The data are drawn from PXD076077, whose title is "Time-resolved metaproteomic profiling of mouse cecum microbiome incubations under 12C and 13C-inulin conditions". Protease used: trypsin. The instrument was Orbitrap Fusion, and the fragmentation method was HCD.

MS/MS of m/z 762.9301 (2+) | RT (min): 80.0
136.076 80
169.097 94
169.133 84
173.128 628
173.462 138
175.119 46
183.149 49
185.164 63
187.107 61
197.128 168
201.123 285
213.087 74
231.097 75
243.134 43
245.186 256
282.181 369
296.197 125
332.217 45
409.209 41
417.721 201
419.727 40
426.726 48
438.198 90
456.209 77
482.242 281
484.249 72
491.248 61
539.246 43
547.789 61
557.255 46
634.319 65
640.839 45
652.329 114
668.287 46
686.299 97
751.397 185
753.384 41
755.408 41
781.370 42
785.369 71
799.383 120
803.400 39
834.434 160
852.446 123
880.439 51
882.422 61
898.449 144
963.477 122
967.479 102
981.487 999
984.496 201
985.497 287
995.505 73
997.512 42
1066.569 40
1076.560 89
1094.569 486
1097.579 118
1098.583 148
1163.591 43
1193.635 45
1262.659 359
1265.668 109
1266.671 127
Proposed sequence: VPVPDGSVTELVSIL
Posterior probability: 0.95
Competing matches: none in contention
PTMs: none | Explained intensity: 42% | Bond coverage: 9 of 14 | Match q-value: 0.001 | Observed mass: 1523.846 Da | Termini: one end was not made by the enzyme | Order not fixed by the main ion series: V1-P2, P4-S7
Fragment matches:
169.13  a2
197.13  b2
245.19  y2
296.20  b3
332.22  y3
409.21  internal-PVPD
456.21  internal-PDGSV
557.26  internal-PDGSVT
634.32  b7-H2O
652.33  b7
751.40  b8
834.43  b9-H2O
852.45  b9
963.48  b10-H2O
981.49  b10
1066.57  a11
1076.56  b11-H2O
1094.57  b11
1193.64  b12
1262.66  b13-H2O